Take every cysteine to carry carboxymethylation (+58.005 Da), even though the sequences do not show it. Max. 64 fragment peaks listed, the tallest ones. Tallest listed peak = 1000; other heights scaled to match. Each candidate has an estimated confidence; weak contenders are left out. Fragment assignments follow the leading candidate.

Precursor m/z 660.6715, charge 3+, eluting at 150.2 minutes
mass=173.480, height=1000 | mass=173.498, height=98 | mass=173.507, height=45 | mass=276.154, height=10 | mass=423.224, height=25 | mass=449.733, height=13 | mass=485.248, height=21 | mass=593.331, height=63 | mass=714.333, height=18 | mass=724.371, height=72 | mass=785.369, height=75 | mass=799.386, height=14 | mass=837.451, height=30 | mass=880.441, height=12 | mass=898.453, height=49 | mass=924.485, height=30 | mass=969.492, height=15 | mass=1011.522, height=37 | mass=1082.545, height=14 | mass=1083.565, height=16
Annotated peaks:
| m/z | ion |
|---|---|
| 276.154 | y2 |
| 423.224 | y3 |
| 593.331 | y5 |
| 724.371 | y6 |
| 837.451 | y7 |
| 924.485 | y8 |
| 1011.522 | y9 |
| 1082.545 | y10 |
| 714.333 | b7 |
| 785.369 | b8 |
| 898.453 | b9 |
| 969.492 | b10 |
| 880.441 | b9-H2O |
First choice: VPSTEAEALASSLMGLFEK
Probability correct: 0.99
Close rivals: none in contention
Modifications: none; Elemental formula: C87H142N20O30S; Precursor error: +0.3 ppm; Explained intensity: 27%; Residues the ladder does not order: V1-E7, G15-L16, E18-K19

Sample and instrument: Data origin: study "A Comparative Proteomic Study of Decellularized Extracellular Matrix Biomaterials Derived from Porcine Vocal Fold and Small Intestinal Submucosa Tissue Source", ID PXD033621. Sample origin: Sus scrofa. Experimental condition: material: vocal fold; treatment: native (not decellularized). The proteins were cleaved with trypsin. MS/MS acquired on Orbitrap Fusion.